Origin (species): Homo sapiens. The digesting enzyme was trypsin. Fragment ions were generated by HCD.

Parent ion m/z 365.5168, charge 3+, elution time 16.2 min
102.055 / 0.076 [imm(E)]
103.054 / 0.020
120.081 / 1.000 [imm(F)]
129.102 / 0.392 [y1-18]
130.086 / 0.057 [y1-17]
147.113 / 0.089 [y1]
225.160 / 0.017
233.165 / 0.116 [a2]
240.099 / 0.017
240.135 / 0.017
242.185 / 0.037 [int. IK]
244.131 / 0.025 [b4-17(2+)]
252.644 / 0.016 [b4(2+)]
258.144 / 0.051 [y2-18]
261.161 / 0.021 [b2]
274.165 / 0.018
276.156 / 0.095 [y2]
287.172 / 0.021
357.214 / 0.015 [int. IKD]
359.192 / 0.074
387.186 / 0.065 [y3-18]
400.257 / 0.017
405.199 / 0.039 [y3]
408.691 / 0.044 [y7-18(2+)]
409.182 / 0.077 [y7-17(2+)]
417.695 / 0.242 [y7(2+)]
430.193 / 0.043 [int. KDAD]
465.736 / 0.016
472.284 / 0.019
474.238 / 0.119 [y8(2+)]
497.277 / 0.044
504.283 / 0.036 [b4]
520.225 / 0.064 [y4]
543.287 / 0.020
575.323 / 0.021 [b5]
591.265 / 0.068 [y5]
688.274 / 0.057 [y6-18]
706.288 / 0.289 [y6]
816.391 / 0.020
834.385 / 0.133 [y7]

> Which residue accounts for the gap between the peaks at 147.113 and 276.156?
The match is glutamate (E): gap 129.043, residue mass 129.043.

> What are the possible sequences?
FIKDADEEK
Reliability: high

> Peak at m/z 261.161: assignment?
m/z 261.161 = b2; the first 2 residues (FI), charge 1+.

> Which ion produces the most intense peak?
That peak, m/z 120.081, is imm(F): the immonium ion of phenylalanine.